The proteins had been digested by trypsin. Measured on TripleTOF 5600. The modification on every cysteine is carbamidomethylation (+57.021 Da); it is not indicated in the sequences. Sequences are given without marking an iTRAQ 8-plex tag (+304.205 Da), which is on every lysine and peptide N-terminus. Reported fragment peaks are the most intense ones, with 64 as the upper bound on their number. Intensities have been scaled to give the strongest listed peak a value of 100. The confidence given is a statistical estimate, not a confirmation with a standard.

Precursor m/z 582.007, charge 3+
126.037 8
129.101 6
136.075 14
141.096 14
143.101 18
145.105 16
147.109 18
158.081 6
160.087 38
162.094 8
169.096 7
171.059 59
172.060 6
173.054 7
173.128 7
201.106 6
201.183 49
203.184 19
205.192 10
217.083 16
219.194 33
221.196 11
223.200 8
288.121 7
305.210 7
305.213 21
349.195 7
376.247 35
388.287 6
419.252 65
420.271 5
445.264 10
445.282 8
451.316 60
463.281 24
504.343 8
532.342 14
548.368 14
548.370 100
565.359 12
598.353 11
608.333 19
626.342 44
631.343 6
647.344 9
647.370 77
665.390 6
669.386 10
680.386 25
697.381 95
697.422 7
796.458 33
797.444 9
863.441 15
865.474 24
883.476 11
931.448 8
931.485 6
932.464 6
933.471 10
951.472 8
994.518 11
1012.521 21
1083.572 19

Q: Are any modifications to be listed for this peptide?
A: No, nothing to report.

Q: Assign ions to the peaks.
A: 451.32 y1 +K; 548.37 y2 +P; 376.25 b1 +A; 463.28 b2 +S; 626.34 b3 +Y; 697.38 b4 +A; 883.48 b6 +VS; 1012.52 b7 +E; 445.26 b2-H2O; 608.33 b3-H2O; 865.47 b6-H2O; 994.52 b7-H2O; 598.35 a3; 669.39 a4; 217.08 int SE; 136.08 immonium Y; 305.21 tag ion

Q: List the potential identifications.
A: ASYAVSEAIPK
Estimated confidence: very strong

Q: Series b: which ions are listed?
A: b1, b2, b3, b4, b6 and b7.

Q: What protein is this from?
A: Xaa-Pro aminopeptidase 1 (Xpnpep1, Q6P1B1), residues 294 to 304.